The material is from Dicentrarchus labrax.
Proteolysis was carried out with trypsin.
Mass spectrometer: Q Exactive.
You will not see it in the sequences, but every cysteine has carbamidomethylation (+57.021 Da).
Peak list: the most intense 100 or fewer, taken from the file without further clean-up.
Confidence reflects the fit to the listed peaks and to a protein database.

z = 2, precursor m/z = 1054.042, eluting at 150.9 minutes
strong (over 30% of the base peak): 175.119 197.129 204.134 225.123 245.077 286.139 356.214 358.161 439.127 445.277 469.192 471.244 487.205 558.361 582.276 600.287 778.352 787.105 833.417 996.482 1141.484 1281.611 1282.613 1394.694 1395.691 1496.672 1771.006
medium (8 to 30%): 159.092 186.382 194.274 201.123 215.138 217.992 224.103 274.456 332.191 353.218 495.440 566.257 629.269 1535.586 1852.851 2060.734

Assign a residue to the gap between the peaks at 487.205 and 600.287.
The spacing of 113.082 matches leucine or isoleucine (L/I), whose residue mass is 113.084.

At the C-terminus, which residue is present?
Lysine [K].

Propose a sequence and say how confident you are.
ELEDLLIDAVYCDIIQGK
Reliability: highly likely

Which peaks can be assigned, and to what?
- 204.134: y(2)
- 215.138: a(2)
- 225.123: b(2)-H2O
- 245.077: internal ED
- 286.139: internal DAV
- 332.191: y(3)
- 358.161: internal LED
- 439.127: internal YCD
- 445.277: y(4)
- 469.192: b(4)-H2O
- 471.244: internal LEDL
- 487.205: b(4)
- 558.361: y(5)
- 582.276: b(5)-H2O
- 600.287: b(5)
- 833.417: y(7)
- 996.482: y(8)
- 1281.611: y(11)
- 1282.613: y(11) M+1
- 1394.694: y(12)
- 1395.691: y(12) M+1

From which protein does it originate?
PCI domain-containing protein (A0A8C4E1K0), residues 114 to 131.

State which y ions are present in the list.
y2, y3, y4, y5, y7, y8, y11 and y12.

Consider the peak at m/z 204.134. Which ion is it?
m/z 204.134 represents y(2), namely the last 2 residues (GK), charge 1+.

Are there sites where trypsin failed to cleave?
Missed cleavages: none.